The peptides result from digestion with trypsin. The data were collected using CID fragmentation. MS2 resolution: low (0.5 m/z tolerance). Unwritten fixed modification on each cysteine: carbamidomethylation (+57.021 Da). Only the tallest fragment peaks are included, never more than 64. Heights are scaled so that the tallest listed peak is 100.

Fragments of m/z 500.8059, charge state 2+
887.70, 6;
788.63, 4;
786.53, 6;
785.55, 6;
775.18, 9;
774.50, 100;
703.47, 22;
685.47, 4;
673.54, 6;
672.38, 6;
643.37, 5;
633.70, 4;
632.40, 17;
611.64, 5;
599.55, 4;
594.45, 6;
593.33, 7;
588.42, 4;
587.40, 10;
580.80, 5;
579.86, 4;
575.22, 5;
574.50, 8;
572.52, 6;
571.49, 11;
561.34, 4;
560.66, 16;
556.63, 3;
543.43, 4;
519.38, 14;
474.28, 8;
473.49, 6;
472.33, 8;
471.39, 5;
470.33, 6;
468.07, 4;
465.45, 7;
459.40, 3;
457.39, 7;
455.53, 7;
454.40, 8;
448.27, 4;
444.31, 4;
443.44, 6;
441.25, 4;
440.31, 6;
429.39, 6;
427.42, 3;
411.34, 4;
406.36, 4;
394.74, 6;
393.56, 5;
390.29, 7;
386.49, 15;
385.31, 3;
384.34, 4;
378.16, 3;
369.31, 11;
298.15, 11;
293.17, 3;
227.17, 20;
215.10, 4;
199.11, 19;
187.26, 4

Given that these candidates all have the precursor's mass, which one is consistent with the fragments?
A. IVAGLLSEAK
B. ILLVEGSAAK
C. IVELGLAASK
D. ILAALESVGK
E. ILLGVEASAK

Choose D, ILAALESVGK. b and y ions with a match: 5 for A, 4 for B, 5 for C, 11 for D and 4 for E.

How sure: firm, 99%
Peak labels:
199.11  a2
227.17  b2
298.15  b3
369.31  b4
390.29  y4
454.40  a5
519.38  y5
593.33  b6-H2O
632.40  y6
685.47  y7-H2O
703.47  y7
774.50  y8